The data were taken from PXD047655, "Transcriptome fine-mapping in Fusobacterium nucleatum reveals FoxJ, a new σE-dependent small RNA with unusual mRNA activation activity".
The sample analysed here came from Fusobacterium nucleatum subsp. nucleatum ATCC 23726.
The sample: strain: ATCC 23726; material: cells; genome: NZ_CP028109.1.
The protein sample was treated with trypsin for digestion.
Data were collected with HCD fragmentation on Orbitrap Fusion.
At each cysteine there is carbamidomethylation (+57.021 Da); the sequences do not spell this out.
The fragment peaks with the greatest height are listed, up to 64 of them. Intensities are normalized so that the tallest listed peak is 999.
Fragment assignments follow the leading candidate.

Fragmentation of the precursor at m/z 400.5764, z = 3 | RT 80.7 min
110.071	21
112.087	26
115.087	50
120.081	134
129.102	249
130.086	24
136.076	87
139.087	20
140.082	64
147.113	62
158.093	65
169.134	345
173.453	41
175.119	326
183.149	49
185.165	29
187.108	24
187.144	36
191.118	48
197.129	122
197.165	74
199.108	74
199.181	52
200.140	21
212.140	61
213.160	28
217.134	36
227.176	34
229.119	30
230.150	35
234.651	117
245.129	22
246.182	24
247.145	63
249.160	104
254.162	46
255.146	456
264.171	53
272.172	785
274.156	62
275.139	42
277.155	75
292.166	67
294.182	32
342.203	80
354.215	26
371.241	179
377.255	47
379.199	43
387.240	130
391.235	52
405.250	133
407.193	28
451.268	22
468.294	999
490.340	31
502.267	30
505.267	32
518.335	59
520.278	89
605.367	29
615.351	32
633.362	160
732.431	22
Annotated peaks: 175.12: y1, 272.17: y2, 371.24: y3, 468.29: y4, 234.65: y4++, 292.17: b2, 405.25: b3, 518.34: b4, 633.36: b5, 732.43: b6, 158.09: y1-NH3, 254.16: y2-H2O, 255.15: y2-NH3, 354.22: y3-NH3, 451.27: y4-NH3, 274.16: b2-H2O, 275.14: b2-NH3, 387.24: b3-H2O, 615.35: b5-H2O, 264.17: a2, 377.26: a3, 490.34: a4, 605.37: a5, 169.13: VP-CO internal, 197.13: VP internal, 199.18: LL-CO internal, 227.18: LL internal, 229.12: LD internal, 249.16: YL-CO internal, 277.16: YL internal, 294.18: PVP internal, 342.20: LLD internal, 505.27: YLLD internal, 112.09: immonium R-NH3, 136.08: immonium Y
Peptide: KYLLDVPVPR
Estimated confidence: firm, 99%
Mods: none | Elemental formula: C57H94N14O14 | Monoisotopic mass: 1198.7074 Da | Mass error: -0.0 ppm | Intensity explained: 76% | Backbone bonds with an ion: 8 of 9 | Organism: Fusobacterium nucleatum | Precursor neutral mass: 1198.707 Da | Stretches of unproven order: K1-Y2